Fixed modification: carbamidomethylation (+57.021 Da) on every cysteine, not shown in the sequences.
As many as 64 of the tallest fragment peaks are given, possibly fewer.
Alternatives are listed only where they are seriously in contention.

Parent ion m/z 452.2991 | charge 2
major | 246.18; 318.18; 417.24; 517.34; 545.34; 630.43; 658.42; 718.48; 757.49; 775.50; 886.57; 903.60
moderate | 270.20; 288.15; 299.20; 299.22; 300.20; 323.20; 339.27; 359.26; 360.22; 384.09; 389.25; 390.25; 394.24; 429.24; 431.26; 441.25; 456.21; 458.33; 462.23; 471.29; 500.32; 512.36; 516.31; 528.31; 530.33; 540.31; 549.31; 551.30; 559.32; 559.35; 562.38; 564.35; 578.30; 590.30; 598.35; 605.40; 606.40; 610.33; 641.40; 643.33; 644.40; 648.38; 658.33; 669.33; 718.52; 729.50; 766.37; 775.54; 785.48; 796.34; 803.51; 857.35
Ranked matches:
1. KGLFVLVK 0.75
2. KGIFVLVK 0.25
Leucine and isoleucine cannot be told apart here.
Labelled peaks (best match): 246.18 -> y2 | 359.26 -> y3 | 458.33 -> y4 | 605.40 -> y5 | 718.48 -> y6 | 775.50 -> y7 | 299.20 -> b3 | 545.34 -> b5 | 658.42 -> b6 | 757.49 -> b7 | 429.24 -> b4-NH3 | 528.31 -> b5-NH3 | 641.40 -> b6-NH3 | 517.34 -> a5 | 630.43 -> a6 | 903.60 -> parent | 318.18 -> internal GLF | 360.22 -> internal LFV

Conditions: The proteins underwent trypsin digestion.